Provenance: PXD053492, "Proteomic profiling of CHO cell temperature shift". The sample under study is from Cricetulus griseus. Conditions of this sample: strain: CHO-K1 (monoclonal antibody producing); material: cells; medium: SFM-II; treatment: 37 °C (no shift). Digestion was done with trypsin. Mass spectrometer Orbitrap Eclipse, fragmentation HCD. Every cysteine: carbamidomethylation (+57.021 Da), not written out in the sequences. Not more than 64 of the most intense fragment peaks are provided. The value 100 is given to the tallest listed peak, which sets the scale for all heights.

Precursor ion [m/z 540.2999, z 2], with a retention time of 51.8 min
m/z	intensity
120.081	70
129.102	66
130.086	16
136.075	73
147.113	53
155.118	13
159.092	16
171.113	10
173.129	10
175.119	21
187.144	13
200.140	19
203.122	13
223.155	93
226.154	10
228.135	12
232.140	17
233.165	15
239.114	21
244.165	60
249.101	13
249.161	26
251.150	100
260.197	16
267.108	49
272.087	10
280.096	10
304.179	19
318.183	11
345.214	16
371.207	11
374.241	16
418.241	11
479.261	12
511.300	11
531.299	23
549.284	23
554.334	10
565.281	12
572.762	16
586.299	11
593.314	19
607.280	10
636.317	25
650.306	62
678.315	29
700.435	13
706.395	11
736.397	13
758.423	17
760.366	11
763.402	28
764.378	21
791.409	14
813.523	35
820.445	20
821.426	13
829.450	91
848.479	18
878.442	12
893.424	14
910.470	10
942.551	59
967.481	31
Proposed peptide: HLAWINTPK (prob. 99%)
Modified residues: none
Elemental formula: C51H78N14O12
Mass error: -6.6 ppm
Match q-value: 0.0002
Observed mass: 1078.585 Da
Peptide ends: one end was not made by the enzyme
Order not shown by the fragments: W4-N6
Explained peaks:
120.081	70	unknown
129.102	66	y(1)-H2O
130.086	16	y(1)-NH3
136.075	73	unknown
147.113	53	y(1)
155.118	13	unknown
159.092	16	W immonium
171.113	10	unknown
173.129	10	unknown
175.119	21	unknown
187.144	13	unknown
200.140	19	unknown
203.122	13	unknown
223.155	93	a(2)
226.154	10	y(2)-H2O
228.135	12	unknown
232.140	17	unknown
233.165	15	unknown
239.114	21	unknown
244.165	60	y(2)
249.101	13	unknown
249.161	26	unknown
251.150	100	b(2)
260.197	16	unknown
267.108	49	unknown
272.087	10	unknown
280.096	10	unknown
304.179	19	b(3)-H2O
318.183	11	unknown
345.214	16	y(3)
371.207	11	y(6)-NH3²⁺
374.241	16	unknown
418.241	11	unknown
479.261	12	unknown
511.300	11	unknown
531.299	23	precursor-H2O²⁺
549.284	23	unknown
554.334	10	y(5)-H2O
565.281	12	unknown
572.762	16	unknown
586.299	11	unknown
593.314	19	unknown
607.280	10	unknown
636.317	25	unknown
650.306	62	unknown
678.315	29	unknown
700.435	13	unknown
706.395	11	unknown
736.397	13	unknown
758.423	17	y(6)
760.366	11	unknown
763.402	28	unknown
764.378	21	unknown
791.409	14	unknown
813.523	35	unknown
820.445	20	unknown
821.426	13	unknown
829.450	91	y(7)
848.479	18	unknown
878.442	12	unknown
893.424	14	unknown
910.470	10	unknown
942.551	59	y(8)
967.481	31	unknown